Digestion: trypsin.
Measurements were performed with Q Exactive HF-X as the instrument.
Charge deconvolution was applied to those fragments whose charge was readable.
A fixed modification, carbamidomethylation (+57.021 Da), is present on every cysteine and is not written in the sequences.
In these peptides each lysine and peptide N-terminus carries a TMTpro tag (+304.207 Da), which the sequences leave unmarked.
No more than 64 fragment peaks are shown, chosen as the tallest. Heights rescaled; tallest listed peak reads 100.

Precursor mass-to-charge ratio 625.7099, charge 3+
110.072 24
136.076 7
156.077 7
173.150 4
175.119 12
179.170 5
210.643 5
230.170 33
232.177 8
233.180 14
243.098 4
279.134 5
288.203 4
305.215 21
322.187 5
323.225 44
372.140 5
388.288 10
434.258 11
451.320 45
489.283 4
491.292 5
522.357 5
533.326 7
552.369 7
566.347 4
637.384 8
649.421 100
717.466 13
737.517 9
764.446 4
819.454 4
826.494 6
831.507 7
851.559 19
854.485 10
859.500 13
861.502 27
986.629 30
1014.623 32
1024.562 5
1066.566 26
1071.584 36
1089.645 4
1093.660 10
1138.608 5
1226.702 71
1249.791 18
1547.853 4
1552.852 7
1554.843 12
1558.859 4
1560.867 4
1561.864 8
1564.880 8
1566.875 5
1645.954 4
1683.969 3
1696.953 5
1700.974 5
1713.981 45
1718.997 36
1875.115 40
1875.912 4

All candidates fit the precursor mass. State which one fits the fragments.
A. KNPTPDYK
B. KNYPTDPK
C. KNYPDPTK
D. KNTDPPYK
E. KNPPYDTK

C = KNYPDPTK.

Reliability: secure
Marked peaks: {"136.08": "imm Y", "305.22": "tag ion", "451.32": "y_1", "552.37": "y_2", "649.42": "y_3", "737.52": "b_1", "764.45": "y_4", "851.56": "b_2", "861.50": "y_5", "986.63": "a_3", "1014.62": "b_3", "1024.56": "y_6", "1093.66": "b_4-18", "1138.61": "y_7", "1226.70": "b_5", "1875.12": "prec"}